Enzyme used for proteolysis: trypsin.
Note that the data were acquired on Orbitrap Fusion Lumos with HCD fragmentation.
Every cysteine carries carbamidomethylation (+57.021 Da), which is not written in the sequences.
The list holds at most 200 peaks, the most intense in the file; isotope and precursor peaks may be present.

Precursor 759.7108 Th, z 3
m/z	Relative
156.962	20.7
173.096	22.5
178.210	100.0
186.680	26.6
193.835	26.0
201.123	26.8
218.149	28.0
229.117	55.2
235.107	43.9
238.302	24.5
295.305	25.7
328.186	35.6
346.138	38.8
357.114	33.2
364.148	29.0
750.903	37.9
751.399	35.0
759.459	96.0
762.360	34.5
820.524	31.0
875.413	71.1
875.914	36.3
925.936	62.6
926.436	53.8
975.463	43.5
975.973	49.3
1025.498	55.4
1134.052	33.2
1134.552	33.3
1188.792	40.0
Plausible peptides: {"VEVVTPEDYLGDVMGDLNRR": "fairly confident, 90%"}
Formula: C97H157N27O34S
Intensity explained: 38%
Order not fixed by the main ion series: V1-E2, P6-E7, D8-R20
Peaks accounted for:
875.413	y15++
925.936	y16++
229.117	b2
926.436	y16++ M+1
975.973	y17++ M+1
975.463	y17++
875.914	y15++ M+1
328.186	b3
762.360	y13++
201.123	a2